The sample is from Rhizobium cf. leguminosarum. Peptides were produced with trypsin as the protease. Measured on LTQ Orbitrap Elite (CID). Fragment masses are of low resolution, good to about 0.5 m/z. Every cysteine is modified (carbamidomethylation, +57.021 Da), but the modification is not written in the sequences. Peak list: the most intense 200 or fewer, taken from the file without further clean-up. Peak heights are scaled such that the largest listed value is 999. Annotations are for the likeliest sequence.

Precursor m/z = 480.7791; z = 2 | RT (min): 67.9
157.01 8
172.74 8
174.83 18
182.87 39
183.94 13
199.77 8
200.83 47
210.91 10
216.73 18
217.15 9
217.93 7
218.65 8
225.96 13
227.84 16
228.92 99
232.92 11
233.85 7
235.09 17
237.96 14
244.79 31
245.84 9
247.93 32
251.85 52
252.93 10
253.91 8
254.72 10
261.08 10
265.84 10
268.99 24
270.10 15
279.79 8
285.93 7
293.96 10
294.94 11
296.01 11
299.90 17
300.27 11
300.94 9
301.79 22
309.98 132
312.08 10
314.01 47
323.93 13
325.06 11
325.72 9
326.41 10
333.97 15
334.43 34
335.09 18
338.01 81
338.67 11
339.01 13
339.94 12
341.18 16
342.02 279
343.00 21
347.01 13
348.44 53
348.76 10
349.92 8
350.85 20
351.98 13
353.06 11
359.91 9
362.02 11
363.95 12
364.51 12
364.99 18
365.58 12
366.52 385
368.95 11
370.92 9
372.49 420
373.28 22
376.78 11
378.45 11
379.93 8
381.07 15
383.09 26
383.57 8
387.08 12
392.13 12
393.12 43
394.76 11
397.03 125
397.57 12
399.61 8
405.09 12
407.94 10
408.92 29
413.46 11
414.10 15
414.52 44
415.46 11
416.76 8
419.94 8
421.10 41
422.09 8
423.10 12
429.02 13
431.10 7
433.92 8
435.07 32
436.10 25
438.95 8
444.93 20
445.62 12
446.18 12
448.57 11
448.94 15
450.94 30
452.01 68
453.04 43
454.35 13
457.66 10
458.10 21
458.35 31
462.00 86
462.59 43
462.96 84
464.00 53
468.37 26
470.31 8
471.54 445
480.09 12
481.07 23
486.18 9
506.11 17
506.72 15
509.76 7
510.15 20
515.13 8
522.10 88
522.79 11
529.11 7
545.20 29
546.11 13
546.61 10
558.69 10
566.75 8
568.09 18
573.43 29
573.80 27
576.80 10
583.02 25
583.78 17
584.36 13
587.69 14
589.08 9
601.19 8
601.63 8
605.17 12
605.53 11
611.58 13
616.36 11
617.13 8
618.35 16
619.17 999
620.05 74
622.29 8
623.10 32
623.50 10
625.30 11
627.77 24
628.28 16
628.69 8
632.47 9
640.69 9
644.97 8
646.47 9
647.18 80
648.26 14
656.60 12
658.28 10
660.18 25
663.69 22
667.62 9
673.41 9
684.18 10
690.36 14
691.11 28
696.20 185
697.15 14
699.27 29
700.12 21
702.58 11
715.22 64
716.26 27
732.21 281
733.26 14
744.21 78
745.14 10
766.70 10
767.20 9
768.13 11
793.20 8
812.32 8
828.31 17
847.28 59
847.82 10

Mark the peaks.
338.01: y2 | 522.10: y4 | 619.17: y5 | 309.98: y5²⁺ | 732.21: y6 | 366.52: y6²⁺ | 847.28: y7 | 228.92: b2 | 342.02: b3 | 510.15: b5 | 715.22: y6-NH3 | 421.10: b4-H2O | 314.01: a3 | 471.54: precursor-H2O²⁺ | 422.09: b4-H2O iso1 | 620.05: y5 iso1 | 716.26: y6-NH3 iso1 | 733.26: y6 iso1

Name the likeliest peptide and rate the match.
1) LDLPALYR, probability 99%